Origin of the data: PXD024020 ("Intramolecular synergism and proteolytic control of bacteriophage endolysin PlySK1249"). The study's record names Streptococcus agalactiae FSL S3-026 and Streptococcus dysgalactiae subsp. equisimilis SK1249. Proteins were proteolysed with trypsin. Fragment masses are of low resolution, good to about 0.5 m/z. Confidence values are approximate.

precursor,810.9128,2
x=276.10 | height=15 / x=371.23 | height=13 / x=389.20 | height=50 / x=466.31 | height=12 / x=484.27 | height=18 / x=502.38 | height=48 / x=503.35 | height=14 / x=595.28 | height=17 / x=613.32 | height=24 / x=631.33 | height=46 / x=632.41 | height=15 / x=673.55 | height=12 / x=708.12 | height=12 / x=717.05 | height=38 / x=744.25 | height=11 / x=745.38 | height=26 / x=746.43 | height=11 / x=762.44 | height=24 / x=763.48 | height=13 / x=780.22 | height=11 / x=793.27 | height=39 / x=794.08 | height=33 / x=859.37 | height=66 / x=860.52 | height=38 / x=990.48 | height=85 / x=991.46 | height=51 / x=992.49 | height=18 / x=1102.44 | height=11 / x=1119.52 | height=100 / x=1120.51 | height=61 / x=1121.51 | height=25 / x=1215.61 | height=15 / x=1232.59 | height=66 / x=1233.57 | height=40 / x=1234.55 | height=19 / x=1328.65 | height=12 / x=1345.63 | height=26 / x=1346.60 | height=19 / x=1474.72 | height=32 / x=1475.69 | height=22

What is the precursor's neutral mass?
The neutral mass is 1619.811 Da, from (m/z − 1.00728) × 2.

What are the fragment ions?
{"745.38": "y_6+", "859.37": "y_7+", "990.48": "y_8+", "1119.52": "y_9+", "1232.59": "y_10+", "673.55": "y_11++", "717.05": "y_12++", "762.44": "b_7+", "1474.72": "b_13+", "1102.44": "b_10-NH3+", "276.10": "y_2+ or b_3+", "371.23": "b_4-H2O+ or y_3-H2O+", "389.20": "y_3+ or b_4+", "484.27": "b_5-H2O+ or y_4-H2O+", "502.38": "y_4+ or b_5+", "613.32": "b_6-H2O+ or y_5-H2O+", "631.33": "y_5+ or b_6+", "1215.61": "y_10-NH3+ or b_11-NH3+", "1328.65": "b_12-NH3+ or y_11-NH3+", "1345.63": "b_12+ or y_11+", "746.43": "y_6+ isotope", "763.48": "b_7+ isotope", "860.52": "y_7+ isotope", "991.46": "y_8+ isotope", "1120.51": "y_9+ isotope", "1233.57": "y_10+ isotope", "1475.69": "b_13+ isotope"}

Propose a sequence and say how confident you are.
STSLLEMNNELLEK (prob. 0.99)

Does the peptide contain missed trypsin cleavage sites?
No, none.

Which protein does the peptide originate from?
Type VII secretion system accessory factor EsaA (NCTC8184_01688, A0AAW3HUA0, Streptococcus agalactiae), residues 267 to 280; number of other genes with the same peptide: 1.

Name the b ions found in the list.
b7 and b13.

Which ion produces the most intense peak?
m/z 1119.52 is labelled y_9+, which refers to the last 9 residues (EMNNELLEK), charge 1+.